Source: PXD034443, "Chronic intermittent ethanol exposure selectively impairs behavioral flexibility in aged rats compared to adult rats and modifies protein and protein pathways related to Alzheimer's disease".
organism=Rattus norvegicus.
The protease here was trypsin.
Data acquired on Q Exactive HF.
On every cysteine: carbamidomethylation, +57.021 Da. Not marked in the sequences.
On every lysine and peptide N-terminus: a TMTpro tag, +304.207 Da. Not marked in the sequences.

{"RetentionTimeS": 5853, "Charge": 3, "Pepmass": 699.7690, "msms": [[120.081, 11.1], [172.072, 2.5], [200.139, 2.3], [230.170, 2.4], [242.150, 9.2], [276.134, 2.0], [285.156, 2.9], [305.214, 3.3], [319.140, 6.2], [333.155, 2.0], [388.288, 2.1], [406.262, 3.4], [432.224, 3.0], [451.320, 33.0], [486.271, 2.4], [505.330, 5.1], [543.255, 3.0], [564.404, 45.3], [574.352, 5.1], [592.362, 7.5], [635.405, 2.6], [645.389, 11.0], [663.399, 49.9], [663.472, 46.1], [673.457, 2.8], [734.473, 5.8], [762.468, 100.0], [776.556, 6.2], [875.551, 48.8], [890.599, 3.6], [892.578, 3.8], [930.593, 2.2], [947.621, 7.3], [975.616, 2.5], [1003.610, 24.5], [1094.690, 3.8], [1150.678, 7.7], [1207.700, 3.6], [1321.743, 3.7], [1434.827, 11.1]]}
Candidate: TVSAVLQFGNIVLK [0.99]
Modifications: only the fixed ones; Formula: C85[13C]14H167N19[15N]4O25; Theoretical neutral mass: 2096.2855 Da; Precursor error: -0.1 ppm; Share of listed intensity explained: 96%; Bonds covered: 13 of 13; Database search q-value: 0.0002; From protein: Myosin heavy chain 14 (Myh14, A0A8I6A9A3); Location: 372-385; Taxon: Rattus norvegicus; Precursor neutral mass: 2096.285 Da
Annotation:
120.081,imm F
172.072,int. GN
242.150,int. LQ
276.134,int. QF
285.156,int. GNI
305.214,tag ion
319.140,int. FGN
333.155,int. QFG
406.262,b_1
432.224,int. FGNI
451.320,y_1
505.330,b_2
564.404,y_2
574.352,b_3-H2O
592.362,b_3
635.405,a_4
645.389,b_4-H2O
663.399,b_4
663.472,y_3
734.473,a_5
762.468,b_5
776.556,y_4
875.551,b_6
890.599,y_5
930.593,y_6-NH3
947.621,y_6
975.616,a_7
1003.610,b_7
1094.690,y_7
1150.678,b_8
1207.700,b_9
1321.743,b_10
1434.827,b_11